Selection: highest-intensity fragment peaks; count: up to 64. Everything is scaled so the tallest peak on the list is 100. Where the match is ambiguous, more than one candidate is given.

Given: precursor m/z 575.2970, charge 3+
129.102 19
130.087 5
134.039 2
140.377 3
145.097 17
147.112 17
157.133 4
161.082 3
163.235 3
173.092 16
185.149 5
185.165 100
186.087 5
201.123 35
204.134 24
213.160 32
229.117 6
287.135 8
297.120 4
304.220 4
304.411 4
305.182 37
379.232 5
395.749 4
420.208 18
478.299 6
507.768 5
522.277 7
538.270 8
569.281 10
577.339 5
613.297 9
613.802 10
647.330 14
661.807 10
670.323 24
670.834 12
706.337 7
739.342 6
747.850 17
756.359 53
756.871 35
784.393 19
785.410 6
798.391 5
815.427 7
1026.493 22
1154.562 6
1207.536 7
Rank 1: IVATNAQNQHNLDTGK
How sure: probable
Modified residues: none
Calculated monoisotopic mass: 1722.8649 Da
Precursor mass error: +2.5 ppm
Share of listed intensity explained: 76%
Backbone bonds with an ion: 11 of 15
Order not fixed by the main ion series: I1-V2, A3-T4, N8-Q9, N11-L12
Peak labels: y1 (147.112), y2 (204.134), y3 (305.182), y4 (420.208), y6 (647.330), y7 (784.393), y9 (1026.493), y10 (1154.562), y11^2 (613.297), y12^2 (670.323), y14^2 (756.359), b2 (213.160), y1-H2O (129.102), y1-NH3 (130.087), y12-NH3^2 (661.807), y14-NH3^2 (747.850), a2 (185.165), int(AT-CO) (145.097), int(AT) (173.092), int(NA) (186.087), int(LD-CO) (201.123), int(LD) (229.117), int(ATN) (287.135), y11^2+i (613.802)

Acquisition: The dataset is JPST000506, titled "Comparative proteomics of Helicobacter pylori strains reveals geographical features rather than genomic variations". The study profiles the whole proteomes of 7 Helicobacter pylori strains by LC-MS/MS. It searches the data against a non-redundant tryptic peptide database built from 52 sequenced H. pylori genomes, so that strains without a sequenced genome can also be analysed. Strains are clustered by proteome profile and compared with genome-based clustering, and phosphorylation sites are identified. Recorded for this sample: organism: Helicobacter pylori. The peptides result from digestion with trypsin.